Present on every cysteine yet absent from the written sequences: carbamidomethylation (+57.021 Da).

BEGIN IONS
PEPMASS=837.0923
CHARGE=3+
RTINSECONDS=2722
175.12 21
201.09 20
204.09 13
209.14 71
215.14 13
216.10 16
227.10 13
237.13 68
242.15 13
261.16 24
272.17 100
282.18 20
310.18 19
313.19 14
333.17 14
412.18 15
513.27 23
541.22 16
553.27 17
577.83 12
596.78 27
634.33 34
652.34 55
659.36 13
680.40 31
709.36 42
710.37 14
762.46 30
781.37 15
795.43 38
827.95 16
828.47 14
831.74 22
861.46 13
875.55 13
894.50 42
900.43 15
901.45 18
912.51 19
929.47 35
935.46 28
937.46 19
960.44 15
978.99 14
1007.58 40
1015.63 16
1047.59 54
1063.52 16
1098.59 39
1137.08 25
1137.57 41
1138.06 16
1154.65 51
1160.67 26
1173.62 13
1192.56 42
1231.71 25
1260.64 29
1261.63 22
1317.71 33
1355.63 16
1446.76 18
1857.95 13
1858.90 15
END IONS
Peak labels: {"y2 +YK": 310.18, "y5 +KEL": 680.40, "y6 +D": 795.43, "y7 +V": 894.50, "y8 +L": 1007.58, "y9 +F": 1154.65, "y9²⁺": 577.83, "y10 +Y": 1317.71, "y10²⁺": 659.36, "y11 +E": 1446.76, "y15": 1857.95, "y15²⁺": 929.47, "y19²⁺": 1137.08, "b2 +HV": 237.13, "b5 +NTT": 553.27, "b6 +V": 652.34, "b7 +G": 709.36, "b9 +PE": 935.46, "b10 +Q": 1063.52, "b11 +E": 1192.56, "b11²⁺": 596.78, "b12 +Y": 1355.63, "b3-H2O": 333.17, "b6-H2O": 634.33, "a2": 209.14, "int NT": 216.10, "int PE": 227.10, "int FL": 261.16, "int GPEQ": 412.18}
Best hit: HVNTTVGPEQEYFLVDKELYK, 0.99
Mods: none | Elemental formula: C115H173N27O36 | Theoretical neutral mass: 2508.2537 Da | Precursor error: +0.6 ppm | Bond coverage: 13 of 20 | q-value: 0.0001 | Neutral mass: 2508.255 Da | Order not fixed by the main ion series: H1-V2, N3-T5, P8-E9, K17-L19, Y20-K21

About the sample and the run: Peptides were produced with trypsin as the protease.